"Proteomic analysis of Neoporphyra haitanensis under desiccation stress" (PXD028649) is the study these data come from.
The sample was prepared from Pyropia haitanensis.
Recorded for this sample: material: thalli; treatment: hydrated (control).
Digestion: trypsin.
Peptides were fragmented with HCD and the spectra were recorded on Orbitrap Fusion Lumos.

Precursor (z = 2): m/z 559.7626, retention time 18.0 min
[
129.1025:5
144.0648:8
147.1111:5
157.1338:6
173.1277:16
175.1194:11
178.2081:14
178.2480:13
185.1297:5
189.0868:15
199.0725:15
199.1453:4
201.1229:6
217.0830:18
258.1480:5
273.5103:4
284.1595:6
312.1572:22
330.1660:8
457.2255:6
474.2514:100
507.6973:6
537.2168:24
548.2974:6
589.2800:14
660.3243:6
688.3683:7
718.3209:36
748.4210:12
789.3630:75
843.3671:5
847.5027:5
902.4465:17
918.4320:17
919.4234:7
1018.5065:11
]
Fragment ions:
- y1, 175.1194
- y4, 474.2514
- y5, 589.2800
- y6, 718.3209
- y7, 789.3630
- y8, 902.4465
- b2, 217.0830
- b3, 330.1660
- y4-NH3, 457.2255
- b2-H2O, 199.0725
- b3-H2O, 312.1572
- a2, 189.0868
- LA-CO internal, 157.1338
- LA internal, 185.1297
Suggested sequence: DTLAEDPAMR
Certainty: 99%
Other candidates: none found
Formula: C45H75N13O18S
Calculated mass: 1117.5074 Da
Precursor error: +2.9 ppm
Explained intensity: 64%
Backbone bonds with an ion: 6 of 9
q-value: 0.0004